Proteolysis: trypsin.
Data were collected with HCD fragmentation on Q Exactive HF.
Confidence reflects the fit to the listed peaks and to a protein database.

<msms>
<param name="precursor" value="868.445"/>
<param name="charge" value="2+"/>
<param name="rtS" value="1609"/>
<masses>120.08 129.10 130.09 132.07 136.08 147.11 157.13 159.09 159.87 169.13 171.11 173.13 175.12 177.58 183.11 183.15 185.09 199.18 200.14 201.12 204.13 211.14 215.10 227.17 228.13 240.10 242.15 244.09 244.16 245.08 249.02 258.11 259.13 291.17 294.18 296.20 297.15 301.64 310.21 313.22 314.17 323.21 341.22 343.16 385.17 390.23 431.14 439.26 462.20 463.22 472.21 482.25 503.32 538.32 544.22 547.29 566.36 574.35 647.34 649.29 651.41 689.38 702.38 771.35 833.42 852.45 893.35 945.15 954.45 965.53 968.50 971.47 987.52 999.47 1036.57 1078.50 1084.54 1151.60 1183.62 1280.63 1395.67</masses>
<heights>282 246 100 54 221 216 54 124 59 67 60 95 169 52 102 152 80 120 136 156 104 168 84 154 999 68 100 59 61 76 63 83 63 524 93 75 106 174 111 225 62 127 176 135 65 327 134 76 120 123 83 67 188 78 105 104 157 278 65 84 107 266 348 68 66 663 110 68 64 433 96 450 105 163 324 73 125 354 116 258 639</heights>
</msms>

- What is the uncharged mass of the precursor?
  Applying (m/z − 1.00728) × 2 yields 1734.875 Da.

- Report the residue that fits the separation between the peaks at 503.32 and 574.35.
  Observed 71.03, residue mass 71.04, matched to alanine (A).

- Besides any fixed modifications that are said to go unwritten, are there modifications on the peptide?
  No, there is none to report.

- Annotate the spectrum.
  228.13 → b3
852.45 → y8
1395.67 → y13
291.17 → y3
965.53 → y9
1151.60 → y11
390.23 → y4
1036.57 → y10
574.35 → y6
689.38 → y7
1280.63 → y12
129.10 → y1-H2O
313.22 → a4
136.08 → imm Y
147.11 → y1
503.32 → y5
341.22 → b4
227.17 → internal LI
200.14 → a3
431.14 → internal DEDA
323.21 → b4-H2O
463.22 → internal DALY
199.18 → internal LI-CO
204.13 → y2
130.09 → y1-NH3
245.08 → internal DE
771.35 → b8
171.11 → internal GL

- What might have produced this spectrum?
  #1 GGLIDEDALYDALVSGK: 0.99
Probably co-isolated: LPVLEVLPGGGWDNLR (2+, m/z 867.98): y1 175.12, b2 211.14, b3 310.21, b6 651.41, y9 971.47, y11 1183.62